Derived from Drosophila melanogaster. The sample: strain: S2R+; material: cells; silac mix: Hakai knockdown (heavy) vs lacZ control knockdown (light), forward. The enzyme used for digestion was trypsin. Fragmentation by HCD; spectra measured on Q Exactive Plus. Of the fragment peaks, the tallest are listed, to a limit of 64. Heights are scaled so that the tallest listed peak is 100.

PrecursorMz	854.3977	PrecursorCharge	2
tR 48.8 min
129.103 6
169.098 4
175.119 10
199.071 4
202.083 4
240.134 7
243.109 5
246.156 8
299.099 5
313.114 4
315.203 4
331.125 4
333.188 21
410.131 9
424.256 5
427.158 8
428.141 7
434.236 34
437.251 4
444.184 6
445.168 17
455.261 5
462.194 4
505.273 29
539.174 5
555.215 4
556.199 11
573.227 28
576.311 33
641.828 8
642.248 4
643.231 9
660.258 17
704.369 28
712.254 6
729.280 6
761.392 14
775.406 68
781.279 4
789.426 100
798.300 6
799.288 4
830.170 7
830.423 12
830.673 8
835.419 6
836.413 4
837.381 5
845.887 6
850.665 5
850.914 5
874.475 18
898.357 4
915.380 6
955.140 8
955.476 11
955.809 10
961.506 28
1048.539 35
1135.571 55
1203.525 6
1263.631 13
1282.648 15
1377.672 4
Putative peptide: (+42.01)-SSNNQSSSVAQAATSAR 0.99
Modifications: acetylation on the N-terminus | Mass error: -0.7 ppm | Bond coverage: 14 of 16 | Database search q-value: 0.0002
Assigned peaks:
129.103 6 "?"
169.098 4 "?"
175.119 10 "y1"
199.071 4 "b2-H2O"
202.083 4 "int. SN"
240.134 7 "?"
243.109 5 "int. NQ"
246.156 8 "y2"
299.099 5 "?"
313.114 4 "b3-H2O"
315.203 4 "?"
331.125 4 "b3"
333.188 21 "y3"
410.131 9 "?"
424.256 5 "?"
427.158 8 "b4-H2O"
428.141 7 "b4-NH3"
434.236 34 "y4"
437.251 4 "?"
444.184 6 "int. SNNQ"
445.168 17 "b4"
455.261 5 "?"
462.194 4 "?"
505.273 29 "y5"
539.174 5 "?"
555.215 4 "b5-H2O"
556.199 11 "b5-NH3"
573.227 28 "b5"
576.311 33 "y6"
641.828 8 "?"
642.248 4 "b6-H2O"
643.231 9 "b6-NH3"
660.258 17 "b6"
704.369 28 "y7"
712.254 6 "?"
729.280 6 "b7-H2O"
761.392 14 "?"
775.406 68 "y8"
781.279 4 "?"
789.426 100 "?"
798.300 6 "?"
799.288 4 "?"
830.170 7 "?"
830.423 12 "?"
830.673 8 "?"
835.419 6 "?"
836.413 4 "?"
837.381 5 "?"
845.887 6 "precursor-NH3++"
850.665 5 "?"
850.914 5 "?"
874.475 18 "y9"
898.357 4 "?"
915.380 6 "b9-H2O"
955.140 8 "?"
955.476 11 "?"
955.809 10 "?"
961.506 28 "y10"
1048.539 35 "y11"
1135.571 55 "y12"
1203.525 6 "b12"
1263.631 13 "y13"
1282.648 15 "?"
1377.672 4 "y14"